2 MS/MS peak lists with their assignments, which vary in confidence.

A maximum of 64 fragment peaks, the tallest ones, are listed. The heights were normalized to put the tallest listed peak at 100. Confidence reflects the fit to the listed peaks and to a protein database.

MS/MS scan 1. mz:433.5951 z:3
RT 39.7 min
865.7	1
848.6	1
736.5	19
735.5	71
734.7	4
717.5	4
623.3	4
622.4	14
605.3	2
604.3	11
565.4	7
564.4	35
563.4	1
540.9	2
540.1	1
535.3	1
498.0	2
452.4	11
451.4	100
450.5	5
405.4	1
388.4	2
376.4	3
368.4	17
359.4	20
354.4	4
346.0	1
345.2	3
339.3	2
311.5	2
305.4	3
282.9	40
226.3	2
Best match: (+304.21)-AMGGNLK(+304.21) (prob. 70%) or (+304.21)-ALMGGGGK(+304.21) (prob. 10%)
The evidence is split between these peptides.
Neutral mass: 1297.763 Da
Assigned peaks, taking the likeliest candidate: y1 = 451.4; y2 = 564.4; b1 = 376.4; b6 = 848.6; b5-H2O = 717.5; y2++ or b3++ = 282.9; b5-H2O++ or y4-H2O++ = 359.4; b5++ or y4++ = 368.4; b5 or y4 = 735.5; y1 isotope = 452.4; y2 isotope = 565.4

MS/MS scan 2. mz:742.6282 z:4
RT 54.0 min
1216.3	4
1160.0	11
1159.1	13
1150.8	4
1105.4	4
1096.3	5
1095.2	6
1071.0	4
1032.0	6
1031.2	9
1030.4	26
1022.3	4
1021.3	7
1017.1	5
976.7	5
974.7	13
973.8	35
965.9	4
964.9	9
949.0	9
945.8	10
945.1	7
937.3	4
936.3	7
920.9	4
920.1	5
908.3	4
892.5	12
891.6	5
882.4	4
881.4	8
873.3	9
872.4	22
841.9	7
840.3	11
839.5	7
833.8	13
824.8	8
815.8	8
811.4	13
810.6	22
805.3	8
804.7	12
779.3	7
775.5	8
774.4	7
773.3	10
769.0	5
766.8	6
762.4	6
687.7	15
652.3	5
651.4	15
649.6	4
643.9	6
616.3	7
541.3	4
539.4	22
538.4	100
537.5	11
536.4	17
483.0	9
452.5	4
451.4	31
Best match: (+304.21)-C(+57.02)IESNM(+31.99)LTDM(+15.99)TLQGIEQISK(+304.21) (prob. 70%)
Neutral mass: 2966.484 Da
Assigned peaks: y1 = 451.4; y2 = 538.4; y3 = 651.4; y13++ = 892.5; y14++ = 949.0; b6++ = 536.4; b12++ = 881.4; b13++ = 945.8; b14++ = 973.8; b17++ = 1159.1; b11-H2O++ = 815.8; b12-H2O++ = 872.4; b14-H2O++ = 964.9; b15++ or y15++ = 1030.4; y1 isotope = 452.5; y2 isotope = 539.4; y3 isotope = 652.3

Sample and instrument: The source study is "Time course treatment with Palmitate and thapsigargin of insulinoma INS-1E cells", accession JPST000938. Origin (species): Rattus rattus. Enzyme used for proteolysis: trypsin. The spectra come from LTQ Orbitrap Velos, and fragmentation was by CID. Fragment m/z values are accurate only to about 0.5.